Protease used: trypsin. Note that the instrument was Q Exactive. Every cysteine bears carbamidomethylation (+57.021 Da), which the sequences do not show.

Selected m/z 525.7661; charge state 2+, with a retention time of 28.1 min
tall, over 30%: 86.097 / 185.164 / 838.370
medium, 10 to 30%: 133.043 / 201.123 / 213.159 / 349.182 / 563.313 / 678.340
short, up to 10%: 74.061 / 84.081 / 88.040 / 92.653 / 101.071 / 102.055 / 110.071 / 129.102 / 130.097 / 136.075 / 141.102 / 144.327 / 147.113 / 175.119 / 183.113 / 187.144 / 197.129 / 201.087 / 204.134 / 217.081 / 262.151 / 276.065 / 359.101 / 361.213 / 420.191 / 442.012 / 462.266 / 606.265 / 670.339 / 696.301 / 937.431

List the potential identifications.
LVCDTISSR - 99%

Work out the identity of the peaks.
y1: 175.119
y2: 262.151
y3: 349.182
y4: 462.266
y5: 563.313
y6: 678.340
y7: 838.370
y8: 937.431
b2: 213.159
a2: 185.164
internal IS-18: 183.113
internal IS: 201.123
internal DT: 217.081
internal CD: 276.065
Imm-T: 74.061
Imm-L/I: 86.097
Imm-D: 88.040
Imm-C(cam): 133.043

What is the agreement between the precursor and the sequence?
Compared with the calculated m/z (525.7660), the error amounts to +0.1 ppm.

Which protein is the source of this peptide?
Phosphotransferase (LOC115594786, A0A671VAU4), residues 366 to 374.